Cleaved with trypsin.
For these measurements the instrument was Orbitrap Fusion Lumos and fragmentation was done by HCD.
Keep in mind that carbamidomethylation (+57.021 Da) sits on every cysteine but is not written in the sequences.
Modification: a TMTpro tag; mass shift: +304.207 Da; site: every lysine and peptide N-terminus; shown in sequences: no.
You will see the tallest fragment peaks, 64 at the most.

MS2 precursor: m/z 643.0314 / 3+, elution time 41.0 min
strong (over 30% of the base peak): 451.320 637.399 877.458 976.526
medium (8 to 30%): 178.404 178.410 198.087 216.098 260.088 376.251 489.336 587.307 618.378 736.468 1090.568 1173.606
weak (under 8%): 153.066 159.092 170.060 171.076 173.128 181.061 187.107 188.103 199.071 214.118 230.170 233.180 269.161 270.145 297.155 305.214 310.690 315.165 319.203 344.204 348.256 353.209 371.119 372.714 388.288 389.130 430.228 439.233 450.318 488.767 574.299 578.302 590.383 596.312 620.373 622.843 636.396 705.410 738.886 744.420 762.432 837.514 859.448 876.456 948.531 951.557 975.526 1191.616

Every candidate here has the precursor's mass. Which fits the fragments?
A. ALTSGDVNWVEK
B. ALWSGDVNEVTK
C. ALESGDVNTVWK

Chosen: C (ALESGDVNTVWK). The counts of b and y ions that match are 5 for A, 4 for B and 15 for C.

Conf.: very high
Peaks accounted for:
159.092  Imm-W
188.103  int(NT-CO)
198.087  int(NT-H2O)
214.118  int(VN)
216.098  int(NT)
260.088  int(SGD)
297.155  int(VNT-H2O)
305.214  intact tag
310.690  y(2)-NH3(2+)
315.165  int(VNT)
319.203  y(2)(2+)
348.256  a(1)
376.251  b(1)
389.130  int(ESGD)
451.320  y(1)
489.336  b(2)
590.383  a(3)
618.378  b(3)
620.373  y(2)-NH3
637.399  y(2)
705.410  b(4)
736.468  y(3)
744.420  b(5)-H2O
762.432  b(5)
837.514  y(4)
859.448  b(6)-H2O
877.458  b(6)
948.531  a(7)
951.557  y(5)
976.526  b(7)
1090.568  b(8)
1173.606  b(9)-H2O
1191.616  b(9)